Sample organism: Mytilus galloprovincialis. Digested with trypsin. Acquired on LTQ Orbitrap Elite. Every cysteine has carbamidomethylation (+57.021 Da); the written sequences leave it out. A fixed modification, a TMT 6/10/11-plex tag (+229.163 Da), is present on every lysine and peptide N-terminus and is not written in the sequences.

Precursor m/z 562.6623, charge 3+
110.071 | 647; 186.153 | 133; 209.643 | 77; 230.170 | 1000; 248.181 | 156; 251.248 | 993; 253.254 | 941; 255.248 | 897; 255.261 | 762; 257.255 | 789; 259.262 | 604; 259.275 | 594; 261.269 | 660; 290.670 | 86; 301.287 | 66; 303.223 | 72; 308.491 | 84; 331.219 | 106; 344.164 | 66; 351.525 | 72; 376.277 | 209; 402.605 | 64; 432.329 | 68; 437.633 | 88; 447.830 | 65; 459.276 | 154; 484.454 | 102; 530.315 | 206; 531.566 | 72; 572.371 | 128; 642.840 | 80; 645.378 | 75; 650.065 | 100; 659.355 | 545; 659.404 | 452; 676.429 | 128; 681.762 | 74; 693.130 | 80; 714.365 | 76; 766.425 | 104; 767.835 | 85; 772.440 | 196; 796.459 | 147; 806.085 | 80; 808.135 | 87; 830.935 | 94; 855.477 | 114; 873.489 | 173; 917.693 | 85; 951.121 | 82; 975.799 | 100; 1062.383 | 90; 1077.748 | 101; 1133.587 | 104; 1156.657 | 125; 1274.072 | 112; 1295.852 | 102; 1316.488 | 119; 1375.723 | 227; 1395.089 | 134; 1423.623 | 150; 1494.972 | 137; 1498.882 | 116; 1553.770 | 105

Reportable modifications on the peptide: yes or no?
Nope.

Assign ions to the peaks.
230.170	cleaved tag
110.071	H immonium
659.355	b4
659.404	y4-NH3
376.277	y1
530.315	b3
772.440	b5
873.489	b6
459.276	b2
796.459	y5-NH3
676.429	y4
572.371	y3-NH3
1156.657	y8
855.477	b6-H2O
331.219	b1
303.223	a1

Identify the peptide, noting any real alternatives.
TQAELTHSGRK (confidence 0.99)

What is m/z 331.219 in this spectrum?
You are looking at b1 at m/z 331.219, which corresponds to the first residue (T), charge 1+.

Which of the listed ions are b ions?
b1, b2, b3, b4, b5 and b6.

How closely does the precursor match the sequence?
Calculation gives m/z 562.6615, hence an error of +1.5 ppm.

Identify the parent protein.
Vitellinogen open beta-sheet domain-containing protein (MGAL_10B011716, A0A8B6HL13), residues 2215 to 2225 (not unique: other genes encoding it, 2).